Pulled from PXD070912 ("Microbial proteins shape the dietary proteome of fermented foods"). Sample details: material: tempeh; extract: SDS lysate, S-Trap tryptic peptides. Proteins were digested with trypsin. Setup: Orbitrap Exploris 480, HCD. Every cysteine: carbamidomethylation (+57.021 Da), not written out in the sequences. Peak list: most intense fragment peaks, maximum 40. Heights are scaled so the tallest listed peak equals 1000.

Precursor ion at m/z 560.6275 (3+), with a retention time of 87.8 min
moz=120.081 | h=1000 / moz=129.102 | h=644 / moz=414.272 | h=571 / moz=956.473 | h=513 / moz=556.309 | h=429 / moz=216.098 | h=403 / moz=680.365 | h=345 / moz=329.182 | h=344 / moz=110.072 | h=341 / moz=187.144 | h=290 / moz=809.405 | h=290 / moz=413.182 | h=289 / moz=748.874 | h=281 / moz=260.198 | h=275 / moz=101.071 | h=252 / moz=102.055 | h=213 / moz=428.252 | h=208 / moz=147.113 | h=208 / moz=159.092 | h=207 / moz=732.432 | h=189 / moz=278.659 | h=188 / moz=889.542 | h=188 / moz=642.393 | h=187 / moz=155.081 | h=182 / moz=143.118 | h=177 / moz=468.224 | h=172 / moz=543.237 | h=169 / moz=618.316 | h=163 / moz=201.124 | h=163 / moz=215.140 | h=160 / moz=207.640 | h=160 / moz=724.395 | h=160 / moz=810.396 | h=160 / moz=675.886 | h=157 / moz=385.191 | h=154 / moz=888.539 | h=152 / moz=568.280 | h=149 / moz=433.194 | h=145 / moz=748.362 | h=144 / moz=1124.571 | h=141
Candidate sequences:
1. SQIVQPAFESAFDLK (secure)
Modified residues: none
Formula: C77H118N18O24
Calculated monoisotopic mass: 1678.8566 Da
Precursor mass error: +2.4 ppm
Intensity explained: 51%
Bond coverage: 9 of 14
Measured neutral mass: 1678.861 Da
Order not fixed by the main ion series: S1-Q2, P6-A7, S10-D13
Marked peaks:
101.071 imm(Q)
102.055 imm(E)
120.081 imm(F)
129.102 y1-H2O+
147.113 y1+
216.098 b2+
260.198 y2+
329.182 b3+
428.252 b4+
556.309 b5+
680.365 y6+
724.395 b7+
809.405 y7+
956.473 y8+
1124.571 y10+